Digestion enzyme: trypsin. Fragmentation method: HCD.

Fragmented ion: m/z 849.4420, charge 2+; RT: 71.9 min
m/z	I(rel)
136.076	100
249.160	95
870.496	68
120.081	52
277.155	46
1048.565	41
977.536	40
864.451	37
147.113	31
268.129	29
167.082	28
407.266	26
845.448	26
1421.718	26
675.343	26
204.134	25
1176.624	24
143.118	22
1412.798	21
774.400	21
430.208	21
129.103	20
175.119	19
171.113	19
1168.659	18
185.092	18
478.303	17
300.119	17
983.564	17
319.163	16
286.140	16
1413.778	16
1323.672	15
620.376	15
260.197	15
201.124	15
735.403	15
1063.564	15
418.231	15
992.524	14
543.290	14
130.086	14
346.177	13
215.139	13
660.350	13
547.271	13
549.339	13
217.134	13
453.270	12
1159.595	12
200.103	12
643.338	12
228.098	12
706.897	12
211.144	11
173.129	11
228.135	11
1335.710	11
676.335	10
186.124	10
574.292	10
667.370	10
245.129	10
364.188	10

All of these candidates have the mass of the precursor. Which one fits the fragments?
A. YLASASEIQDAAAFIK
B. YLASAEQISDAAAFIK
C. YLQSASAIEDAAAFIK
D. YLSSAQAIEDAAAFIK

YLSSAQAIEDAAAFIK, labeled D.

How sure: very strong, 99%
Labelled peaks:
- 136.076: immonium Y
- 249.160: a2
- 120.081: immonium F
- 277.155: b2
- 1048.565: y10
- 977.536: y9
- 864.451: y8
- 147.113: y1
- 407.266: y3
- 1421.718: y14
- 1176.624: y11
- 129.103: y1-H2O
- 478.303: y4
- 620.376: y6
- 260.197: y2
- 201.124: internal-LS
- 735.403: y7
- 130.086: y1-NH3
- 346.177: b3-H2O
- 549.339: y5
- 1159.595: y11-NH3
- 200.103: internal-AQ
- 173.129: internal-LS-CO
- 364.188: b3
Further peaks fit a co-eluting peptide: AVGFDLEIHNEPYAFAVTVNGER (3+, m/z 850.09): b2 171.113, y1 175.119, b3 228.135, y5 574.292, y6 675.343, y8 845.448, y12 1323.672